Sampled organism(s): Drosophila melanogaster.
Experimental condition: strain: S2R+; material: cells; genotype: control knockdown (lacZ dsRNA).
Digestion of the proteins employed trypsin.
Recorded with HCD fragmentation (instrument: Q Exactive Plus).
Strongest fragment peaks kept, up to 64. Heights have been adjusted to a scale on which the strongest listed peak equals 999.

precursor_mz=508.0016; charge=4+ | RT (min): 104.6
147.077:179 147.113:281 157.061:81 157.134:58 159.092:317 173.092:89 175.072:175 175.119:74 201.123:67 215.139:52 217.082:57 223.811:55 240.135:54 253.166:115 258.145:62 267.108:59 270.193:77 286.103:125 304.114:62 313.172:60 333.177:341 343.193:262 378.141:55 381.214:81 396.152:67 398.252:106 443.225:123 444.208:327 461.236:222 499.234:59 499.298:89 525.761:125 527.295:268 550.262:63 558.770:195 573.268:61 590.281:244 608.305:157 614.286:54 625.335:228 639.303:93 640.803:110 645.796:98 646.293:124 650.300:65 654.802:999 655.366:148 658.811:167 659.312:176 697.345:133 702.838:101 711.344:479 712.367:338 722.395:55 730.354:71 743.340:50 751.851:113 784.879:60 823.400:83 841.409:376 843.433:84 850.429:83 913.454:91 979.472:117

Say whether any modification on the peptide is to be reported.
No, none to report.

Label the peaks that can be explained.
  147.113 y1
  333.177 y3
  461.236 y4
  608.305 y5
  850.429 y7
  979.472 y8
  558.770 y9^2
  658.811 y11^2
  751.851 y12^2
  639.303 y15^3
  270.193 b2
  398.252 b3
  527.295 b4
  913.454 b7
  525.761 b8^2
  590.281 b9^2
  654.802 b10^2
  711.344 b11^2
  784.879 b12^2
  258.145 y2-H2O
  443.225 y4-H2O
  444.208 y4-NH3
  550.262 y9-NH3^2
  614.286 y10-H2O^2
  650.300 y11-NH3^2
  743.340 y12-NH3^2
  253.166 b2-NH3
  645.796 b10-H2O^2
  646.293 b10-NH3^2
  702.838 b11-NH3^2
  499.298 a4
  267.108 internal-EH
  378.141 internal-EHE-H2O
  396.152 internal-EHE
  159.092 W immonium
  659.312 y11^2+i

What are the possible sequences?
IRQEWAEHEELFQGEK (confidence 99%)
Probably mixed in: SSESPFSFK (2+), giving b2 175.072, b3 304.114, y3 381.214, y5 625.335, y6 712.367, y7 841.409